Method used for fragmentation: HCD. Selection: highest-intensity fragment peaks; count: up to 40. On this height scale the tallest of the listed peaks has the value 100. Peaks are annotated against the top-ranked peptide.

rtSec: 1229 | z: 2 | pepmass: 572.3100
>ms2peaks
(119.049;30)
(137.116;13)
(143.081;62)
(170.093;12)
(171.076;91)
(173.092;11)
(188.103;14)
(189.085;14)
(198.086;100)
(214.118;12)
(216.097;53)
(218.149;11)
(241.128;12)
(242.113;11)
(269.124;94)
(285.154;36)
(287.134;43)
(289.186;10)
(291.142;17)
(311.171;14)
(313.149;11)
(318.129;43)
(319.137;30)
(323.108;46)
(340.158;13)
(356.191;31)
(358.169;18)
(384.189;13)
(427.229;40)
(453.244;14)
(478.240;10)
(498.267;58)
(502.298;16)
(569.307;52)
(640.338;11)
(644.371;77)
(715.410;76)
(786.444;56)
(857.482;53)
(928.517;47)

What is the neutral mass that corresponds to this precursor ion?
Neutral mass: 1142.605 Da; formula: (m/z − 1.00728) × 2.

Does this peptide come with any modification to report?
Yes - carbamylation on the N-terminus.

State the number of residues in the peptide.
Number of residues: 14.

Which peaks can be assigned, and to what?
218.149 y_2
289.186 y_3
502.298 y_6
644.371 y_8
715.410 y_9
786.444 y_10
857.482 y_11
928.517 y_12
216.097 b_2
287.134 b_3
358.169 b_4
198.086 b_2-H2O
269.124 b_3-H2O
340.158 b_4-H2O
188.103 a_2
143.081 internal-AA
214.118 internal-AAA
285.154 internal-AAAA

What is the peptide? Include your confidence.
(carb)-TAAAAAAAAAAAAK (0.99)

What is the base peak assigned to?
m/z 198.086: b_2-H2O, the first 2 residues (TA), charge 1+ after loss of water.

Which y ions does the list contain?
y2, y3, y6, y8, y9, y10, y11 and y12.